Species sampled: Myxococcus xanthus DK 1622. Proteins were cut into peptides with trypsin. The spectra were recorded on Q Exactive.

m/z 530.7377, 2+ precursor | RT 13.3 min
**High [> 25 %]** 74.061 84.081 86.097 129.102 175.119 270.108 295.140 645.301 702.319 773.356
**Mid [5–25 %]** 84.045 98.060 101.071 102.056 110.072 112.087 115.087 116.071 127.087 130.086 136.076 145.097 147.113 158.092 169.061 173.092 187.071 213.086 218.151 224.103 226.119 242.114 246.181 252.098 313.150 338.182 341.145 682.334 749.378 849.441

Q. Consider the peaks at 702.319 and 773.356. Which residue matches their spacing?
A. The spacing of 71.037 matches alanine (A), whose residue mass is 71.037.

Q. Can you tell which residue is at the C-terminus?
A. That is arginine (R).

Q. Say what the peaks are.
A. 175.119 [y1 +R] | 338.182 [y2 +Y] | 645.301 [y5 +GSY] | 702.319 [y6 +G] | 773.356 [y7 +A] | 187.071 [b2 +EG] | 158.092 [y1-17] | 169.061 [b2-18] | 270.108 [b3-18] | 341.145 [b4-18] | 102.056 [a1] | 74.061 [T immonium] | 84.045 [E-18 immonium] | 112.087 [R-17 immonium] | 136.076 [Y immonium]

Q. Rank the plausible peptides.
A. EGTAGGSYYR - 99%